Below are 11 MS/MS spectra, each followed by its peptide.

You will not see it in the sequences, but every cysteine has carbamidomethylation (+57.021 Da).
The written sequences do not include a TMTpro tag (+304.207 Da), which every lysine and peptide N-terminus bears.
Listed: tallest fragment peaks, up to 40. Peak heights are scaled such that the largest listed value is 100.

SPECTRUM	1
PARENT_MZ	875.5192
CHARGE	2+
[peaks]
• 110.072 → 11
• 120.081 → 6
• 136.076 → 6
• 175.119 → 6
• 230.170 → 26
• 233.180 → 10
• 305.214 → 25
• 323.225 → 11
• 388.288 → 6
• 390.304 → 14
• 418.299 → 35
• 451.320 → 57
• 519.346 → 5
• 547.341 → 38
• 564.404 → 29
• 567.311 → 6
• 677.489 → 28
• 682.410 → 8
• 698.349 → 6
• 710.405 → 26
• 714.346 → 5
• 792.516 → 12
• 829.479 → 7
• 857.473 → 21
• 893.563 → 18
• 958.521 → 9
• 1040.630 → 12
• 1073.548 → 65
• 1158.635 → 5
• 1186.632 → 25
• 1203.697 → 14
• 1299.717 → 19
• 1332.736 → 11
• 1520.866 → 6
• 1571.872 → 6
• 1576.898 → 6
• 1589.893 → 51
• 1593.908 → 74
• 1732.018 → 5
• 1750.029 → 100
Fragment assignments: p = 1750.029, b6 = 1073.548, y1 = 451.320, b2 = 547.341, b1 = 418.299, y2 = 564.404, y3 = 677.489, b3 = 710.405, cleaved tag = 305.214, b7 = 1186.632, b4 = 857.473, b8 = 1299.717, y5 = 893.563, a1 = 390.304, y7 = 1203.697, y6 = 1040.630, y4 = 792.516, y8 = 1332.736, b5 = 958.521, a3 = 682.410, a4 = 829.479, imm F = 120.081, imm Y = 136.076, a2 = 519.346, a7 = 1158.635
Match: LEYFTDILK, 99%
Intensity explained: 72%; Measured neutral mass: 1749.024 Da

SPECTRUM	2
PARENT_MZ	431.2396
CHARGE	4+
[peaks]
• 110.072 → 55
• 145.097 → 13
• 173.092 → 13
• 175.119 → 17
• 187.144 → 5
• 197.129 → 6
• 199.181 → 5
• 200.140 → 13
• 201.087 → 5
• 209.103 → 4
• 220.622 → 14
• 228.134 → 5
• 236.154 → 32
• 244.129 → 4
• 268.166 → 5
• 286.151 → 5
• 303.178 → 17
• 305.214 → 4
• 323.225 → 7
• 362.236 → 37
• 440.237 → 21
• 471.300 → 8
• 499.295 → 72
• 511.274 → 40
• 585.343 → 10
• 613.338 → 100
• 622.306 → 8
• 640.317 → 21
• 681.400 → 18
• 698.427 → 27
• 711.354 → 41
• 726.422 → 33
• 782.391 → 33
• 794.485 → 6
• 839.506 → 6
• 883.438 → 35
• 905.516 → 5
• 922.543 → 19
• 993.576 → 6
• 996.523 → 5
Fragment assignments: b3 = 613.338, b2 = 499.295, imm H = 110.072, y6 = 711.354, y4 = 511.274, b1 = 362.236, y8 = 883.438, b4 = 726.422, y7 = 782.391, a4 = 698.427, y5 = 640.317, y3 = 440.237, b6-H2O = 922.543, y2 = 303.178, y1 = 175.119, y3^2 = 220.622, int TA = 173.092, int NI-CO = 200.140, int TA-CO = 145.097, a3 = 585.343, y5-H2O = 622.306, a2 = 471.300, b7-H2O = 993.576, b5 = 839.506, y2-NH3 = 286.151, y9 = 996.523, int AE = 201.087, int NI = 228.134, cleaved tag = 305.214, int TAA = 244.129, int AH = 209.103
Match: GHNIITAAEAHQR, 99%
Intensity explained: 89%; Measured neutral mass: 1720.929 Da

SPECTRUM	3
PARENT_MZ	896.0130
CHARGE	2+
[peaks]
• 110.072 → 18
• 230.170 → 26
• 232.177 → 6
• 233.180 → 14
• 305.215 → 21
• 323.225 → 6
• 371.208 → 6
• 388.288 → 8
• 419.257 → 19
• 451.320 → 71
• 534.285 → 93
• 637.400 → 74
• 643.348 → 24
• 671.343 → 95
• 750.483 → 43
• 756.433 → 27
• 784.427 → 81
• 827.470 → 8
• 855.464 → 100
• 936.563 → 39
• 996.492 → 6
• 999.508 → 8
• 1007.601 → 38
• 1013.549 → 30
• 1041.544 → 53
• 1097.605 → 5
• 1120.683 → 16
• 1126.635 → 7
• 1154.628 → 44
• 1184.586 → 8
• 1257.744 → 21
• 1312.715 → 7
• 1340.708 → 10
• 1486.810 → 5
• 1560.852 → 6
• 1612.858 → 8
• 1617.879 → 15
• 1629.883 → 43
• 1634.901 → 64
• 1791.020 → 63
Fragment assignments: b5 = 855.464, b3 = 671.343, b2 = 534.285, b4 = 784.427, y2 = 637.400, y1 = 451.320, p = 1791.020, b6 = 1041.544, b7 = 1154.628, y3 = 750.483, y4 = 936.563, y5 = 1007.601, a6 = 1013.549, a4 = 756.433, a3 = 643.348, cleaved tag = 305.215, y7 = 1257.744, b1 = 419.257, imm H = 110.072, y6 = 1120.683, b8 = 1340.708, a5 = 827.470, a8 = 1312.715, a7 = 1126.635, int LAW = 371.208
Match: NDHLAWLWK, 99%
Intensity explained: 82%; Measured neutral mass: 1790.011 Da

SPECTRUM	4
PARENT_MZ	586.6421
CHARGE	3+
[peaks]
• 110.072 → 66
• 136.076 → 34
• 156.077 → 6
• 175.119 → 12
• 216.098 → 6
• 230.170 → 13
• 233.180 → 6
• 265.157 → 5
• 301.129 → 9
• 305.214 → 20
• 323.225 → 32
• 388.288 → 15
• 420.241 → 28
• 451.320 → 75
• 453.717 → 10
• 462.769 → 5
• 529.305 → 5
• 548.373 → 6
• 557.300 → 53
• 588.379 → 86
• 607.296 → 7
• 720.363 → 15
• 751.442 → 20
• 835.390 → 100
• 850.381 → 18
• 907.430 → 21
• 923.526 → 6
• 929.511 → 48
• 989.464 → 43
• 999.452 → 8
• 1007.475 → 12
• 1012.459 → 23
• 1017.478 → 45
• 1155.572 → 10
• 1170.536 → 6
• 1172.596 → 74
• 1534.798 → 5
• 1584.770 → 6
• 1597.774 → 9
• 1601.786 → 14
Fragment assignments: b4 = 835.390, y2 = 588.379, y1 = 451.320, imm H = 110.072, b2 = 557.300, b6-H2O = 989.464, imm Y = 136.076, b1 = 420.241, cleaved tag = 305.214, y3 = 751.442, b3 = 720.363, b6 = 1007.475, b5^2 = 453.717, int HY = 301.129, y5 = 923.526, b7 = 1170.536, a2 = 529.305
Match: DHYDATYHK, 99%
Intensity explained: 60%; Measured neutral mass: 1756.904 Da

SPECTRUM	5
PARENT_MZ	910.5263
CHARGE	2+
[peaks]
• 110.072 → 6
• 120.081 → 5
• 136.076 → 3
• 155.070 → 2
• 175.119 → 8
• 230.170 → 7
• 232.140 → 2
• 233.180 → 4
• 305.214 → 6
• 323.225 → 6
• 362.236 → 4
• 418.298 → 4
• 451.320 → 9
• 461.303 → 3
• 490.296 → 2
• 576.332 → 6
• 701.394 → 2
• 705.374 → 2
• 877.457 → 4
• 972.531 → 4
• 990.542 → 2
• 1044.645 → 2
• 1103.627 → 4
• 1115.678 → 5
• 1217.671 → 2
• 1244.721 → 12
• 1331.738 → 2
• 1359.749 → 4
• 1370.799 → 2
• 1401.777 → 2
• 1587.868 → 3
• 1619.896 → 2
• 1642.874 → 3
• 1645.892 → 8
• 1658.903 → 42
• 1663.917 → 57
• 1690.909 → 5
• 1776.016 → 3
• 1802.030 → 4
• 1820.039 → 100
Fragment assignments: p = 1820.039, y11 = 1244.721, y1 = 175.119, b3 = 576.332, cleaved tag = 305.214, y10 = 1115.678, y12 = 1359.749, b7-H2O = 972.531, b8 = 1103.627, b1 = 362.236, b6 = 877.457, b2 = 461.303, y4 = 490.296, b7 = 990.542, b9 = 1217.671, b4 = 705.374, y9 = 1044.645
Match: GVDEATIINILTTR, 99%
Intensity explained: 48%; Measured neutral mass: 1819.038 Da

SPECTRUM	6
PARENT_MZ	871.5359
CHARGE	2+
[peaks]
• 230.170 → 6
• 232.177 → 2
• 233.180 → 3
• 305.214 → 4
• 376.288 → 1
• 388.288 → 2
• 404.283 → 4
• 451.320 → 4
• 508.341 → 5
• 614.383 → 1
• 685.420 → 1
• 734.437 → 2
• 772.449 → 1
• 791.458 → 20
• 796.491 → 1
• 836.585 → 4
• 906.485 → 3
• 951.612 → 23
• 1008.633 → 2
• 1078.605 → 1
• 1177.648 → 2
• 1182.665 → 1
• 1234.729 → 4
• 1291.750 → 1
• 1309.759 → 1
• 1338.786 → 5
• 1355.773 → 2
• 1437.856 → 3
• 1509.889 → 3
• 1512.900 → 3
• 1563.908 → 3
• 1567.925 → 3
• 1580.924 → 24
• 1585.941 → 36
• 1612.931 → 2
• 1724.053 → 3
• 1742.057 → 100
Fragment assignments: p = 1742.057, b3 = 951.612, y5 = 791.458, y7 = 1338.786, y2 = 508.341, y1 = 451.320, b6 = 1234.729, b1 = 404.283, cleaved tag = 305.214, b2 = 836.585, y6 = 906.485, y4 = 734.437, b4 = 1008.633, a1 = 376.288, b7 = 1291.750
Match: VKDGPEGK, 99%
Intensity explained: 63%; Measured neutral mass: 1741.057 Da

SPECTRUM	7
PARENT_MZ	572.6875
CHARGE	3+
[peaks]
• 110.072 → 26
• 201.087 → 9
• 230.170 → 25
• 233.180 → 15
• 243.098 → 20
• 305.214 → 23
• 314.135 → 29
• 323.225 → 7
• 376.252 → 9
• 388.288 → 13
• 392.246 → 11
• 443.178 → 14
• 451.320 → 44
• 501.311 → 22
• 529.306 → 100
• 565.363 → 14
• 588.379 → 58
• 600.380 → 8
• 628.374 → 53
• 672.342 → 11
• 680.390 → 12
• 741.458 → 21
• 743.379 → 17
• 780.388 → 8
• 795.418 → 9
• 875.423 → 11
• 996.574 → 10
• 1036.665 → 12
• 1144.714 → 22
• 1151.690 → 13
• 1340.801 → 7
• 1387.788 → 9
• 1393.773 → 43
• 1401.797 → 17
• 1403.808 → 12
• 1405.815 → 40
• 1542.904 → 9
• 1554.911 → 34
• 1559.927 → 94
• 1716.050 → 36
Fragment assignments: y1 = 451.320, p = 1716.050, cleaved tag = 305.214, y2 = 565.363, b5 = 1151.690, y3 = 680.390, b4 = 1036.665, b1 = 376.252, y4 = 795.418, y6 = 1340.801
Match: AKLDDNK, 90%
Intensity explained: 19%; Measured neutral mass: 1715.041 Da

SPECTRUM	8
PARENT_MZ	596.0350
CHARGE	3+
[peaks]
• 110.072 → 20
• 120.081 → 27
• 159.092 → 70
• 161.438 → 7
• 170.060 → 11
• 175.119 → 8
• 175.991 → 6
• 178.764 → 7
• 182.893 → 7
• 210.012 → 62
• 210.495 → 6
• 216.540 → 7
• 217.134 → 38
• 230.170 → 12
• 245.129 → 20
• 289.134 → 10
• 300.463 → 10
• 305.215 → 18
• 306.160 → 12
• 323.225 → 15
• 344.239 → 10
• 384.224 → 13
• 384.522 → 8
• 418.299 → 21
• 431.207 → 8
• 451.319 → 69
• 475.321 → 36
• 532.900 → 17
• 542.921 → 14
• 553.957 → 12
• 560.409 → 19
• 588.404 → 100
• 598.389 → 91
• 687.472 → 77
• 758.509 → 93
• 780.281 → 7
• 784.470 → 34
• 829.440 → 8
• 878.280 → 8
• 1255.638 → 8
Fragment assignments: b3 = 588.404, b5 = 758.509, y2 = 598.389, b4 = 687.472, imm W = 159.092, y1 = 451.319, int PF-CO = 217.134, b2 = 475.321, y3 = 784.470, imm F = 120.081, b1 = 418.299, int PF = 245.129, a3 = 560.409, cleaved tag = 305.215, y3-NH3^2 = 384.224, int PFW = 431.207
Match: LGIVAPFWFK, 99%
Intensity explained: 72%; Measured neutral mass: 1785.083 Da

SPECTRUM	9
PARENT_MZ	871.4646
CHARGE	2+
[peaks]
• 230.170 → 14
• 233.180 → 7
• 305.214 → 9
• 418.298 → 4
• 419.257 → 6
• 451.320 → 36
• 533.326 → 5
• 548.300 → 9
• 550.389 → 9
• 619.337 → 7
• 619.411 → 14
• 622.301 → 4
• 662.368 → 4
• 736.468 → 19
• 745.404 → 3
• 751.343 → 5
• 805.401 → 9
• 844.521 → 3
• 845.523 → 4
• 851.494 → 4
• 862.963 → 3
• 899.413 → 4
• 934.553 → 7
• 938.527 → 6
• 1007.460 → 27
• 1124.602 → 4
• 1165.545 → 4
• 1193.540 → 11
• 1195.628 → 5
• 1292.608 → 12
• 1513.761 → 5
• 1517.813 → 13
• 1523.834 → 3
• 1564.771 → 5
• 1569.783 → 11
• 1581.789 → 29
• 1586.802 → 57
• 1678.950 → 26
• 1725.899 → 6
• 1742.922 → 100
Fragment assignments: y1 = 451.320, y3 = 619.411, cleaved tag = 305.214, b4 = 751.343, b3 = 622.301, y5 = 844.521
Match: SDDEFPQPAK, 90%
Intensity explained: 14%; Measured neutral mass: 1740.915 Da

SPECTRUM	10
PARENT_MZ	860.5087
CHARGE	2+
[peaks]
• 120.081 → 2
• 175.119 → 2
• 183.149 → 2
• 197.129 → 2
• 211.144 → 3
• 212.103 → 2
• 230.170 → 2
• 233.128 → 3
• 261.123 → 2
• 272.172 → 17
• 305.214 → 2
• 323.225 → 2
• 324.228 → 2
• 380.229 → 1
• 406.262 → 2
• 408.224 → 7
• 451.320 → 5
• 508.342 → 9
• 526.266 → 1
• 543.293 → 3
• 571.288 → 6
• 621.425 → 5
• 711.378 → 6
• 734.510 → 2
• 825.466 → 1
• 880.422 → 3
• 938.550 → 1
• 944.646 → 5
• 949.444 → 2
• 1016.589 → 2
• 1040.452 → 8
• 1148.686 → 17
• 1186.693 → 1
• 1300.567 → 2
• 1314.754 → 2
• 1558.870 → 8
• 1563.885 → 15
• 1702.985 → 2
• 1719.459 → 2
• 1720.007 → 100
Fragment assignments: p = 1720.007, y2 = 272.172, imm F = 120.081, y10 = 1016.589, b1 = 406.262, y1 = 175.119, cleaved tag = 305.214, y13 = 1314.754, y12 = 1186.693, y7^2 = 380.229
Match: TQGISGLFAGIVPR, 90%
Intensity explained: 50%; Measured neutral mass: 1719.003 Da

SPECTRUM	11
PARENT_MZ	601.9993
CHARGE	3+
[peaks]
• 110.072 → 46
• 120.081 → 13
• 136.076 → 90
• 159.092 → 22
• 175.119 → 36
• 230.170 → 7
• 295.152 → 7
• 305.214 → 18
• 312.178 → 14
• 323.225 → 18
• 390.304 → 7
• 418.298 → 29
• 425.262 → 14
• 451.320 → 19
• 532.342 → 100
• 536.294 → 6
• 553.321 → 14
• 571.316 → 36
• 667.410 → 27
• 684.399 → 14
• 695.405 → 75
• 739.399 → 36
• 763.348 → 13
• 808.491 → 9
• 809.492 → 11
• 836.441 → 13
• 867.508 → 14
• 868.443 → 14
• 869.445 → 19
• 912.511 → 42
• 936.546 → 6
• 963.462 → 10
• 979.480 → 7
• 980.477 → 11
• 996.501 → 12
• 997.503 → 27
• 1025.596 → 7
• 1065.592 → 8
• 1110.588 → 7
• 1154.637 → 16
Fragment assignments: b2 = 532.342, imm Y = 136.076, b3 = 695.405, imm H = 110.072, y1 = 175.119, y5 = 739.399, b1 = 418.298, a3 = 667.410, imm W = 159.092, cleaved tag = 305.214, y6 = 868.443, y4 = 553.321, y3 = 425.262, y2 = 312.178, y7 = 996.501, b4 = 808.491, b6 = 1065.592, y7-NH3 = 979.480, y2-NH3 = 295.152, a1 = 390.304, y4-NH3 = 536.294, b5 = 936.546
Match: LNYLQEWQLHR, 99%
Intensity explained: 67%; Measured neutral mass: 1802.976 Da

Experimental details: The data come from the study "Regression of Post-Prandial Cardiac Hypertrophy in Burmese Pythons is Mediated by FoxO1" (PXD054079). The sample under study is from Python bivittatus. Enzyme used for proteolysis: trypsin. Measured on Q Exactive HF-X. Fragment m/z values are singly charged equivalents where a charge could be assigned, and as recorded otherwise.